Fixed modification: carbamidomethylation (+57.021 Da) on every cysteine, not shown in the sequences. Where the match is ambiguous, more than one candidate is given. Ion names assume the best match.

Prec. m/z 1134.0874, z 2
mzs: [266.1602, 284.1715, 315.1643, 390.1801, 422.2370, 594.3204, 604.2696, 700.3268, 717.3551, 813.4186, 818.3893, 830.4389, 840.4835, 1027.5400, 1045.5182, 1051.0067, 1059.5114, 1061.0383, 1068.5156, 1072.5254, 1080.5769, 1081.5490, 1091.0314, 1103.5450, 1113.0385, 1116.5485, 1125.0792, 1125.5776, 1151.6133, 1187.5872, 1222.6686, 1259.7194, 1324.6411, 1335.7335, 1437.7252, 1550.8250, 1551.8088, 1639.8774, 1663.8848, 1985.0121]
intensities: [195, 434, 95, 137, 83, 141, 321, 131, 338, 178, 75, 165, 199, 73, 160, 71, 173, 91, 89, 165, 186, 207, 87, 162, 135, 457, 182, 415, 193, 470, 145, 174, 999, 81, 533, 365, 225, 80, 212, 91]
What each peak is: y12 = 1324.6411 | y13 = 1437.7252 | y11 = 1187.5872 | y10 = 1116.5485 | y2 = 284.1715 | precursor-NH3^2 = 1125.5776 | y14 = 1550.8250 | b6 = 717.3551 | b5 = 604.2696 | y15 = 1663.8848 | y2-H2O = 266.1602 | b10 = 1151.6133 | b9 = 1080.5769 | precursor-H2O^2 = 1125.0792 | b7-NH3 = 813.4186 | b7 = 830.4389 | y9 = 1045.5182 | b11 = 1222.6686 | int(FNQ) = 390.1801 | b6-NH3 = 700.3268 | b19^2 = 1061.0383 | b12 = 1335.7335 | y7 = 818.3893
First choice: DVFNQLLIHAALNCTSSVHK (secure, 99%)
Mods: only the fixed ones; Molecular formula: C99H159N29O30S; Calculated mass: 2266.1528 Da; Precursor mass error: +3.3 ppm; Explained intensity: 74%; Bonds covered: 11 of 19; Precursor neutral mass: 2266.160 Da; Order not fixed by the main ion series: D1-Q5, C14-V18

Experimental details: The sample was taken from Homo sapiens. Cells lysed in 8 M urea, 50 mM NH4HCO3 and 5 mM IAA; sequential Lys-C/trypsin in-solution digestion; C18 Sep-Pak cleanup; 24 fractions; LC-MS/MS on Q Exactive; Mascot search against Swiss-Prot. Conditions of this sample: run type: fraction series; strain: Hep3B; material: cells; health: hepatocellular carcinoma; method: Q Exactive, data-dependent LC-MS/MS; fraction: fraction 19. The data were collected using HCD fragmentation.